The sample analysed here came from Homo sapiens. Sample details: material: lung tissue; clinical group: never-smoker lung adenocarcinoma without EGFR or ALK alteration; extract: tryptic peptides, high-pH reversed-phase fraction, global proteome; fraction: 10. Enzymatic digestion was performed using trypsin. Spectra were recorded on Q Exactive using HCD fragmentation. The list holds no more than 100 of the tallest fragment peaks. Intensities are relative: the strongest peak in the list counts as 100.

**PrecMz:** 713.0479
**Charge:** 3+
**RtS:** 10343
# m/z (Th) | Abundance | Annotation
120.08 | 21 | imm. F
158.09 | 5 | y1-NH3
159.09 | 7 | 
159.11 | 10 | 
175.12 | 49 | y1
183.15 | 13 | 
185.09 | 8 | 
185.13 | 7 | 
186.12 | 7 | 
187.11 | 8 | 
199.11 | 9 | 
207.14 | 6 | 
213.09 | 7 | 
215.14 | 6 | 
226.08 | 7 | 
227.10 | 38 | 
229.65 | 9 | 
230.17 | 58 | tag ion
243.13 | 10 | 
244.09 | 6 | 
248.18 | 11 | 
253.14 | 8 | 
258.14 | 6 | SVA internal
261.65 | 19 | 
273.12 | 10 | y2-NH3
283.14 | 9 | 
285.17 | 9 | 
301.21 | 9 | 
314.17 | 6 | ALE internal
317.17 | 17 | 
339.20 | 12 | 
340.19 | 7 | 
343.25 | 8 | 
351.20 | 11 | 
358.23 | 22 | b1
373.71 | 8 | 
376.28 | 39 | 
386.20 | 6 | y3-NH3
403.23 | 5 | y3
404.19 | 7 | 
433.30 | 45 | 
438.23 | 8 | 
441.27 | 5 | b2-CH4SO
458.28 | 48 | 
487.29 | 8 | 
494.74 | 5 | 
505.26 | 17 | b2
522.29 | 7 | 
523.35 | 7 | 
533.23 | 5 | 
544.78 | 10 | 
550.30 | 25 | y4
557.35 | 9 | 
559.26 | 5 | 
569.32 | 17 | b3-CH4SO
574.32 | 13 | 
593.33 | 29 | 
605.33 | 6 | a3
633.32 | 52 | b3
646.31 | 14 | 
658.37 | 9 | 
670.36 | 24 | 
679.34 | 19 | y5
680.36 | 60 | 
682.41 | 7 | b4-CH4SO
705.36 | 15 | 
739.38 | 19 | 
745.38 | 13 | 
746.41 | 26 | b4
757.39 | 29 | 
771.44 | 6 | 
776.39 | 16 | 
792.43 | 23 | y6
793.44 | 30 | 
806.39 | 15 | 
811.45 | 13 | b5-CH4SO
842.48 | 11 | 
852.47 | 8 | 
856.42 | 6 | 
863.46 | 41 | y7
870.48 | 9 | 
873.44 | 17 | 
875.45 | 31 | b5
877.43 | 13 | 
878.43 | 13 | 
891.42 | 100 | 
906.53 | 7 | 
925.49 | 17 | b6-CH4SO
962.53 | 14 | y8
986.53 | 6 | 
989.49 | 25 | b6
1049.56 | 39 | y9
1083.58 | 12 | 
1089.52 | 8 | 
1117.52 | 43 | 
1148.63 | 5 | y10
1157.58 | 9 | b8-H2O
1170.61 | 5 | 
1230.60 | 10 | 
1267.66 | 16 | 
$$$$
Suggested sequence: (tmt)-QM(ox)QLENVSVALEFLDR
How sure: 0.90
Other contenders: -
Theoretical neutral mass: 2136.1088 Da; Mass error: +6.1 ppm; Explained intensity: 35%; Stretches of unproven order: L14-D15